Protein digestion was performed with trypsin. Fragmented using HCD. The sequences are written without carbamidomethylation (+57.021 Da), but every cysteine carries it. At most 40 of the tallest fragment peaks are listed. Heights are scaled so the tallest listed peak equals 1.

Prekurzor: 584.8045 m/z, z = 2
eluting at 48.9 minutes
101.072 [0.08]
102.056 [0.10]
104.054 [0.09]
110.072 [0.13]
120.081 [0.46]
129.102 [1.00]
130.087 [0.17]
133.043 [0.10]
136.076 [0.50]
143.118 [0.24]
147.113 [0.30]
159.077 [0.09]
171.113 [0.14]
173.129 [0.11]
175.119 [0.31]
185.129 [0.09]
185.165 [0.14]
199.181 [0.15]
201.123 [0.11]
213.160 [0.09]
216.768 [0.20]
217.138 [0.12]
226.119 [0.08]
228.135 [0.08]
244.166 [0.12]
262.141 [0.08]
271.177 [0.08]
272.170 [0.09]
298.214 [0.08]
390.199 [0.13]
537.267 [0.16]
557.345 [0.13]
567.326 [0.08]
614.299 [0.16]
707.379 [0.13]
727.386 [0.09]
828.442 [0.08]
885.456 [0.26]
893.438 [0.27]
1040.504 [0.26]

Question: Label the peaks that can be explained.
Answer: 147.113 y1+ +K, 262.141 y2+ +D, 390.199 y4+ +GA, 537.267 y5+ +F, 707.379 y7+ +GI, 893.438 y9+ +GE, 1040.504 y10+ +F, 129.102 y1-H2O+, 130.087 y1-NH3+, 102.056 imm(E), 120.081 imm(F)

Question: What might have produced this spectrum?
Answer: KFGEGIFGADK, high, 99%

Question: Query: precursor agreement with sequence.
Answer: theoretical_mz=584.8035; error=+1.7 ppm.